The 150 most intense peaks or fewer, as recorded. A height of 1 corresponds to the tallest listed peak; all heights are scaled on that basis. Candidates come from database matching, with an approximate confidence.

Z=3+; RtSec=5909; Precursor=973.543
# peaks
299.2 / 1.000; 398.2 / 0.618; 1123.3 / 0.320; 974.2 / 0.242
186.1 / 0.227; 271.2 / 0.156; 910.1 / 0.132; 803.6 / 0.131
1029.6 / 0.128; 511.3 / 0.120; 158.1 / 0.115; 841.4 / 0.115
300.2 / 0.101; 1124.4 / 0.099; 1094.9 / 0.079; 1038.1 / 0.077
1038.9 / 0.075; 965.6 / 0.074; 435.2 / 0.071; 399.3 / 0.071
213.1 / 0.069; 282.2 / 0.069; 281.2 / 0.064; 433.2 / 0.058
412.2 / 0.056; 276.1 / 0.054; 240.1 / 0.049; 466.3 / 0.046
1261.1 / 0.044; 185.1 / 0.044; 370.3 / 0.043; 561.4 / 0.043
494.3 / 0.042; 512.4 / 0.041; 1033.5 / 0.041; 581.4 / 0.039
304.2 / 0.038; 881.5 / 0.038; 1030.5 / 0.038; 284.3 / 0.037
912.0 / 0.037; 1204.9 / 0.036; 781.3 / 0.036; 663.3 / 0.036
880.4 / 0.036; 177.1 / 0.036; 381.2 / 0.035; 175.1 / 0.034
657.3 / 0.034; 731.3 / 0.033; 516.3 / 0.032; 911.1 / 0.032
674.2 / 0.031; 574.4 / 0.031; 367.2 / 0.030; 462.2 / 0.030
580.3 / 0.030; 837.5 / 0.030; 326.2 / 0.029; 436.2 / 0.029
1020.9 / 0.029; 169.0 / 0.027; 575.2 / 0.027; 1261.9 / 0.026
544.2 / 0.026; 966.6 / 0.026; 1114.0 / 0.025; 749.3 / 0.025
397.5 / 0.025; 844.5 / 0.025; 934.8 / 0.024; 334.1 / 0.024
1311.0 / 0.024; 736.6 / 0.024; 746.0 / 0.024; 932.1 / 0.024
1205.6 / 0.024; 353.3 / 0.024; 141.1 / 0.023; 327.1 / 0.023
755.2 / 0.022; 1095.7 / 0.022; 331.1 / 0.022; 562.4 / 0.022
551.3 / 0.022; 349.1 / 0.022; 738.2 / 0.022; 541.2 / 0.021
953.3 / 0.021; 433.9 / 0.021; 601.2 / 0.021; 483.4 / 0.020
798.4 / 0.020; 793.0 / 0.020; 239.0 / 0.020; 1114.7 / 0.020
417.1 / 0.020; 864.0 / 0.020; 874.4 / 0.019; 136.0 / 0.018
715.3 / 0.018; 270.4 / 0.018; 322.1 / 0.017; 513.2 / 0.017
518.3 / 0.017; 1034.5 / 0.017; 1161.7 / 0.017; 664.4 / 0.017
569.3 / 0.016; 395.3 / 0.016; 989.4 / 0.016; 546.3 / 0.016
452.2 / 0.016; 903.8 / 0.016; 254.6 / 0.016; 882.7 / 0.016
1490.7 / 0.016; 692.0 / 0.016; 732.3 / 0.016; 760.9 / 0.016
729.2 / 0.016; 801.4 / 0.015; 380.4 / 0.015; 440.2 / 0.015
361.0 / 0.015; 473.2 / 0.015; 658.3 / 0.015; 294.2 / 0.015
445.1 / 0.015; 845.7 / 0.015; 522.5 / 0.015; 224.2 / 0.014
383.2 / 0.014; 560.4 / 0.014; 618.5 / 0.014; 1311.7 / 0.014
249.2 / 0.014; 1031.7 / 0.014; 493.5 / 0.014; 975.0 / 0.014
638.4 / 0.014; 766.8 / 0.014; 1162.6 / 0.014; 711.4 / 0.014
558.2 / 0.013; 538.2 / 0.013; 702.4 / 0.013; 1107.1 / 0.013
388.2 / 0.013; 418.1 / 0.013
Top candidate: NALVIYGLQQGSLATLDKNQKLDLFR, probability 0.99
Modifications: none
Calculated monoisotopic mass: 2917.6025 Da
Source protein: Tetratricopeptide repeat family protein (N4G62_09390, A0ABU5LQM0)
Observed mass: 2917.607 Da
Order not fixed by the main ion series: N1-A2, G7-L8, S12-K18, N19-K21, L22-D23, L24-F25
Fragment assignments:
  158.1 a2 or y1-NH3
  169.0 b2-NH3
  175.1 y1
  186.1 b2
  271.2 a3
  281.2 b3-H2O
  282.2 b3-NH3
  299.2 b3
  381.2 b4-NH3
  398.2 b4
  399.3 b4 isotope
  435.2 y3
  436.2 y3 isotope
  511.3 b5
  512.4 b5 isotope
  657.3 b6-NH3
  658.3 b6-NH3 isotope
  663.3 y5
  664.4 y5 isotope
  803.6 y21³⁺
  841.4 y22³⁺
  844.5 b8
  881.5 y15²⁺
  910.1 y16²⁺
  1033.5 y8
  1034.5 y8 isotope
  1038.1 y18²⁺
  1123.3 y20²⁺
  1261.1 y22²⁺

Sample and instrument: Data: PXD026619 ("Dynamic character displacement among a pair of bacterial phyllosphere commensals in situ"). Species listed for the study: Rhizobium sp. Leaf68 and Sphingomonas sp. Leaf257. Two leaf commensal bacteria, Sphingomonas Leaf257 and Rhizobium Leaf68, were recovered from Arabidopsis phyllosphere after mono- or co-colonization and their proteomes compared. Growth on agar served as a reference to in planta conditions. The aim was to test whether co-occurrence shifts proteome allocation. The proteins underwent trypsin digestion. For these measurements the instrument was Orbitrap Fusion and fragmentation was done by HCD. Expect fragment mass errors of up to 0.5 m/z.